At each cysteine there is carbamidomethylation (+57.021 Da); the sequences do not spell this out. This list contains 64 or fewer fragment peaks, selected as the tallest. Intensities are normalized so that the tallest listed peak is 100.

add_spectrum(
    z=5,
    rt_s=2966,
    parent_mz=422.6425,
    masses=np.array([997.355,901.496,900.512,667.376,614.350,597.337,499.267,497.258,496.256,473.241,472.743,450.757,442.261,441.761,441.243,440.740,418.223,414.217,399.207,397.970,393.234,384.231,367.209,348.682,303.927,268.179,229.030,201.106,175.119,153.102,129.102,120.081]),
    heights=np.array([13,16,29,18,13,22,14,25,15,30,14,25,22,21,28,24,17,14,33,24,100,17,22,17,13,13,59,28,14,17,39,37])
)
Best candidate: KSRLQTAPVPMPDLKNVKS, probability 60%
Measured neutral mass: 2108.176 Da
Annotated peaks: 900.512 (y8), 450.757 (y8++), 393.234 (b7++), 441.761 (b8++), 384.231 (b7-H2O++), 667.376 (internal-PDLKNV), 442.261 (b8++ 13C)

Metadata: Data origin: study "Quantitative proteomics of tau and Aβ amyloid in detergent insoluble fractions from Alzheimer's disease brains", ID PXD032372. Sampled organism(s): Homo sapiens. Conditions of this sample: material: frontal cortex; clinical group: Alzheimer's disease. The digesting enzyme was Lys-N. Instrument: Orbitrap Eclipse (fragmentation by HCD).